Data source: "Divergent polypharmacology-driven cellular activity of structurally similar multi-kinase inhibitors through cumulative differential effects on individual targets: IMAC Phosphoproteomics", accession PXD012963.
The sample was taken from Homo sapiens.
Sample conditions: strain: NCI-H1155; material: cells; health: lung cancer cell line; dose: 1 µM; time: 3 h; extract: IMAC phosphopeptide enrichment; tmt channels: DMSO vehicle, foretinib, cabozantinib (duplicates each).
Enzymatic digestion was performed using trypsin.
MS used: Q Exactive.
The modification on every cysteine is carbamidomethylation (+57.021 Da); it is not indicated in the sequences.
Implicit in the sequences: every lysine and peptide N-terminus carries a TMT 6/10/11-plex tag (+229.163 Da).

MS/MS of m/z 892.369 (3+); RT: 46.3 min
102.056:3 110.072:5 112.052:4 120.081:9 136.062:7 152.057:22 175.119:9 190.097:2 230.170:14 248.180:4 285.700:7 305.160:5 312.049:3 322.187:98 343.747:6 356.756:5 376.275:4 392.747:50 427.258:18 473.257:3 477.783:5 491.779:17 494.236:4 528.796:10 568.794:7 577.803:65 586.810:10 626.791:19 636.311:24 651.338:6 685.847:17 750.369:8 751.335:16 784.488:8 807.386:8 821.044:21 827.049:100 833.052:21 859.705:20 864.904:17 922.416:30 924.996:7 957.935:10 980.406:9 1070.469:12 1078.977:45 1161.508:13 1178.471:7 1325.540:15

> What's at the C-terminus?
Arginine, written R.

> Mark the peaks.
E immonium: 102.056
F immonium: 120.081
y1: 175.119
tag ion: 230.170
b3++: 285.700
y2-NH3: 305.160
y2: 322.187
b5++: 392.747
b6-H3PO4++: 427.258
b7-H3PO4++: 491.779
y4: 494.236
b9-H3PO4++: 577.803
b9++: 626.791
y6: 636.311
b10-H3PO4++: 651.338
y7: 751.335
b5: 784.488
precursor-H3PO4+++: 859.705
y9: 980.406
y11-H3PO4: 1178.471
y12-H3PO4: 1325.540

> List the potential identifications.
#1 LARVDS[+79.9663]EGDFS[+79.9663]ENDDAAGDFR | 0.99

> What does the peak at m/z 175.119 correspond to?
m/z 175.119, ion y1, the last residue (R), charge 1+.

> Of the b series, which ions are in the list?
b3, b5 and b9.

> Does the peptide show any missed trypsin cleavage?
The number of missed sites is 1: after R3.